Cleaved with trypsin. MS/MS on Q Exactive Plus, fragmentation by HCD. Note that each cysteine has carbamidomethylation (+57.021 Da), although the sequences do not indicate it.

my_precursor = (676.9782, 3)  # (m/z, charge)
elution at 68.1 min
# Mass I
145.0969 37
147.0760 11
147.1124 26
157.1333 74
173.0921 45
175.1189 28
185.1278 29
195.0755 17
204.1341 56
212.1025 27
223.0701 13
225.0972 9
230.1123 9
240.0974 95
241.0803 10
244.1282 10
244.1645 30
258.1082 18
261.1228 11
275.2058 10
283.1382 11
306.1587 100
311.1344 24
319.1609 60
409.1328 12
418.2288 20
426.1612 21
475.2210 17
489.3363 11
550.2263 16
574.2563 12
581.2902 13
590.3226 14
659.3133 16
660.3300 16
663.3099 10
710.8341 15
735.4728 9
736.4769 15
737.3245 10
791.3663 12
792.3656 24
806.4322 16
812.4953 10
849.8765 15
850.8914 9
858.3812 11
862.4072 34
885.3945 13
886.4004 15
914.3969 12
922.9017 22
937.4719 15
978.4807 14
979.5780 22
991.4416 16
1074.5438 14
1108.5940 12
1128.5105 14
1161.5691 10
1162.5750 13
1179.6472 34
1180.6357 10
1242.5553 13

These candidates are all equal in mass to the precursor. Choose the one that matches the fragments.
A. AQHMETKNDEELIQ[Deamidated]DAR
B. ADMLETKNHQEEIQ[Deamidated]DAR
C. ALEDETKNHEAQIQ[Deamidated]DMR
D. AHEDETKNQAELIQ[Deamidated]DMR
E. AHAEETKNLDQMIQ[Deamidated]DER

Which one? C, ALEDETKNHEAQIQ[Deamidated]DMR. Matching b and y ions: 1 for A, 1 for B, 12 for C, 5 for D and 2 for E.

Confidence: very likely, 95%
Identified fragments: 175.1189 -> y1 +R, 306.1587 -> y2 +M, 550.2263 -> y4 +Q[Deamidated]D, 663.3099 -> y5 +I, 791.3663 -> y6 +Q, 862.4072 -> y7 +A, 991.4416 -> y8 +E, 1128.5105 -> y9 +H, 1242.5553 -> y10 +N, 858.3812 -> y14^2, 922.9017 -> y15^2 +E, 185.1278 -> b2 +AL, 792.3656 -> y13-NH3^2, 849.8765 -> y14-NH3^2, 914.3969 -> y15-NH3^2, 157.1333 -> a2